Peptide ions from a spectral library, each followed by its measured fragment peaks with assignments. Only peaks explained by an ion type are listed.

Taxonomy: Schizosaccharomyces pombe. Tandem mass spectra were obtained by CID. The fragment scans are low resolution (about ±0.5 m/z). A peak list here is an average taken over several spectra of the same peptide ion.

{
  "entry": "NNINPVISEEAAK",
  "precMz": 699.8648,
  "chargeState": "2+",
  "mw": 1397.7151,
  "mz": [212.1,229.1,325.2,342.2,418.2,439.2,456.2,457.3,547.4,553.3,585.9,634.4,690.5,747.6,748.4,749.4,765.5,829.4,943.4,944.5,1057.5,1058.6,1170.5],
  "y": [3,11,9,30,4,6,11,5,5,5,5,26,40,17,18,5,7,6,89,19,100,25,20],
  "label": ["b2-NH3","b2","b3-NH3","b3","y4","b4-NH3","b4","b4 M+1","y5","b5","y11^2+","y6 or b6-H2O","parent-H2O^2+","y7 or b7-H2O","b7-NH3","b7-NH3 M+1","b7","y8-NH3","y9","y9 M+1","y10","y10 M+1","y11"]
}
ID confidence: confident